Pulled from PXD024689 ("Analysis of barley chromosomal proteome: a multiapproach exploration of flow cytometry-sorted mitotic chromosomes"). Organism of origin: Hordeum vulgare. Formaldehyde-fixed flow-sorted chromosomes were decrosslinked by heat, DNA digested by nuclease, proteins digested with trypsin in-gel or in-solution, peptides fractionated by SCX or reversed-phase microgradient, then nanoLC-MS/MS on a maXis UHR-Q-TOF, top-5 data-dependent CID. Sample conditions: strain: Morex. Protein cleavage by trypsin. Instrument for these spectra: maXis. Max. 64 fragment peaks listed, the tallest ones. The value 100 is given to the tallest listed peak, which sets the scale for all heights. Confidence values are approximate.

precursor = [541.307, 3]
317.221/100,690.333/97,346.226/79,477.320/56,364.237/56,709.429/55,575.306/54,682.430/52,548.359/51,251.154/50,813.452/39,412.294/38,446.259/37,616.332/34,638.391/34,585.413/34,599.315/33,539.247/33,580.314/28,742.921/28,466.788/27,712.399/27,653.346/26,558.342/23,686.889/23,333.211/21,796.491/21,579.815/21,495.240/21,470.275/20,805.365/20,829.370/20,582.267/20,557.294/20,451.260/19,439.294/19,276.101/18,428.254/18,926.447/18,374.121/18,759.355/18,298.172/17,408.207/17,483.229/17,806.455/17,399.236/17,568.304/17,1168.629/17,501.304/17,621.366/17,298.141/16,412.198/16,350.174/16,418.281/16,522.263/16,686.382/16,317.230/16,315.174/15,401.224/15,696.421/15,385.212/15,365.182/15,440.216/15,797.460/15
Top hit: HLLLAIRN[Deamidated]DEEIGK
Assignment confidence: 0.80
Competing matches: HLLLAIRN[Deamidated]DEELGK, probability 0.15
I/L variants: identical fragment masses.
Neutral mass: 1620.899 Da
Assigned peaks (top candidate): 251.154 -> b2, 317.221 -> y3, 346.226 -> b3-H2O, 364.237 -> b3, 374.121 -> internal DEE, 428.254 -> y4-H2O, 446.259 -> y4, 466.788 -> b8^2, 477.320 -> b4, 548.359 -> b5, 557.294 -> y5-H2O, 575.306 -> y5, 579.815 -> b10-H2O^2, 580.314 -> b10-NH3^2, 653.346 -> b11^2, 686.382 -> y12^2, 686.889 -> y12^2 isotope, 690.333 -> y6, 742.921 -> y13^2, 805.365 -> y7